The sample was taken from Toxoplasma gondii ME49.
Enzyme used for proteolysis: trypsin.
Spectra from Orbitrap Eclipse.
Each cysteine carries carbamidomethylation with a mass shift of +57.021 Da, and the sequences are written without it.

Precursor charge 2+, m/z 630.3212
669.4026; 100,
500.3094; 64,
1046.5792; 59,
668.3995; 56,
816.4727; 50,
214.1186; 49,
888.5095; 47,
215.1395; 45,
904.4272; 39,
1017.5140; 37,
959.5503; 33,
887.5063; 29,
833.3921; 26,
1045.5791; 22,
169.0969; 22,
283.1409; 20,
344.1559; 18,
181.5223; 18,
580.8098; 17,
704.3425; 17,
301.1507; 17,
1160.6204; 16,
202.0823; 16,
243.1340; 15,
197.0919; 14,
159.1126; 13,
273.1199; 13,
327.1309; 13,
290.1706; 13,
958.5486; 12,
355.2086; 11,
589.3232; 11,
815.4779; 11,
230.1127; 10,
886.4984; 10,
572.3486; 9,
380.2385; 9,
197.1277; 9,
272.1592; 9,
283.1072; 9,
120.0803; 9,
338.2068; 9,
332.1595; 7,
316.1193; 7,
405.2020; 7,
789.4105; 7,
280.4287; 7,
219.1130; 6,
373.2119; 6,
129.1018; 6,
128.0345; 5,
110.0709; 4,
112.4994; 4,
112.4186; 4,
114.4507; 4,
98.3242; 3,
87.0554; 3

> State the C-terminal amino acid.
Residue: lysine (K).

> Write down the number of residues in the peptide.
Peptide length = 11 residues.

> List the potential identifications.
EILAEDALEEK 99%

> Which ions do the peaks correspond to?
129.1018 y1-H2O+, 215.1395 a2+, 243.1340 b2+, 338.2068 b3-H2O+, 405.2020 y3+, 589.3232 y5+, 704.3425 y6+, 833.3921 y7+, 904.4272 y8+, 1017.5140 y9+

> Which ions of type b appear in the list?
b2.

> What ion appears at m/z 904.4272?
For m/z 904.4272, the assignment is y8+: the last 8 residues (AEDALEEK), charge 1+.